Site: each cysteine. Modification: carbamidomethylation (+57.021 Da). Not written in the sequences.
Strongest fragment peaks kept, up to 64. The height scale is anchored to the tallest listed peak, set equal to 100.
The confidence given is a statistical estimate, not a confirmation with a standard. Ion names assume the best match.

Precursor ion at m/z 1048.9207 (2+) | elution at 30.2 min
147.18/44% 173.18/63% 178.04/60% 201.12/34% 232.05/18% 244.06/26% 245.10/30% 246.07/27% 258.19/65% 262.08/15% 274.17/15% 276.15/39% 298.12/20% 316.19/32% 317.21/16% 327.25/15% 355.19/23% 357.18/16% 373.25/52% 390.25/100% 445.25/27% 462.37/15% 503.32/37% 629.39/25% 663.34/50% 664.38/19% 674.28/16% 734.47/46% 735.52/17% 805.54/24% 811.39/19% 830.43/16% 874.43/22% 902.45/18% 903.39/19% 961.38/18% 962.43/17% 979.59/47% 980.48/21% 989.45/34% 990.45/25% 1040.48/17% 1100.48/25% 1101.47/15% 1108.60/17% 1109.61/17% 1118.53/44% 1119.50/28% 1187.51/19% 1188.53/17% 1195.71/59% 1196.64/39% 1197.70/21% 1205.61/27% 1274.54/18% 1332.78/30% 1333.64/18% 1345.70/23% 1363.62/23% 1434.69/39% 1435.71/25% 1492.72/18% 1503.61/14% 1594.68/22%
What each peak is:
147.18,y1
173.18,a2
201.12,b2
276.15,y2
298.12,b3-H2O
316.19,b3
390.25,y3
445.25,b4
503.32,y4
663.34,y5
664.38,y5 13C
734.47,y6
735.52,y6 13C
805.54,y7
874.43,a7 or y8-H2O
902.45,b7
961.38,a8 or y9-H2O
979.59,y9
980.48,y9 13C
989.45,b8
990.45,b8 13C
1100.48,b9-H2O
1101.47,b9-H2O 13C
1108.60,y10
1118.53,b9
1119.50,b9 13C
1187.51,b10-H2O
1188.53,b10-H2O 13C
1195.71,y11
1196.64,y11 13C
1205.61,b10
1274.54,b11-H2O
1332.78,y12
1333.64,y12 13C
1345.70,b12-H2O
1363.62,b12
1434.69,b13
1435.71,b13 13C
1492.72,y13
1594.68,b14
Candidate: SLDECCHSESSAACLNEK
Posterior probability: 99%
Modifications: only the fixed ones
Chemical formula: C80H129N25O35S3
Precursor error: +1.1 ppm
Cleavages seen: 16 of 17
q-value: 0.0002
Observed mass: 2095.827 Da

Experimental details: The enzyme used for digestion was trypsin. The spectra were recorded with HCD fragmentation. The fragment scans are low resolution (about ±0.5 m/z).